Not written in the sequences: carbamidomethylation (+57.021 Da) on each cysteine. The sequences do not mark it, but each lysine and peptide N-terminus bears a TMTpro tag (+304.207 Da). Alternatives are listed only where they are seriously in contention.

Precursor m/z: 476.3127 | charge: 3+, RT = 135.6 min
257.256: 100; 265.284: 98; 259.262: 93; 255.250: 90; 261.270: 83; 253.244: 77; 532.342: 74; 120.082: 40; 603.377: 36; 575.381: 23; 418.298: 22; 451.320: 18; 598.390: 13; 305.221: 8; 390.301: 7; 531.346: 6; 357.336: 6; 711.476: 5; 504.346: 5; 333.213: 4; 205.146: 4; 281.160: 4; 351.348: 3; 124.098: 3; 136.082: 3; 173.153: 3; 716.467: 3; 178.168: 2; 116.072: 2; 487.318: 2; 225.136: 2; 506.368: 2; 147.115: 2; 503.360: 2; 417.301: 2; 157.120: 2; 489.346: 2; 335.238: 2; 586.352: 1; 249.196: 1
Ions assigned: 451.320 = y1, 598.390 = y2, 711.476 = y3, 418.298 = b1, 532.342 = b2, 603.377 = b3, 716.467 = b4, 586.352 = b3-NH3, 390.301 = a1, 504.346 = a2, 575.381 = a3, 120.082 = immonium F
Sequence: LNAILFK, secure
Modified residues: only the fixed ones | Chemical formula: C56[13C]14H117N11[15N]4O15 | Calculated mass: 1425.9205 Da | Intensity explained: 29% | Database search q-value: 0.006 | Order not fixed by the main ion series: none

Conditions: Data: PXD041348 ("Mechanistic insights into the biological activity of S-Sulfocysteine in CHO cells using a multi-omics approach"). Sample organism: Cricetulus griseus. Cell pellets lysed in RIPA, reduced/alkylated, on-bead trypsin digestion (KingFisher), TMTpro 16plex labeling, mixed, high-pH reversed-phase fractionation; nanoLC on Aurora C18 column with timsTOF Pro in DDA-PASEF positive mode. Recorded for this sample: run type: fraction series; strain: CHO-K1 GS; material: cells; extract: tryptic peptides, high pH reversed-phase fraction; fraction: fraction 4. The protease here was trypsin. What were the spectra measured on? timsTOF Pro.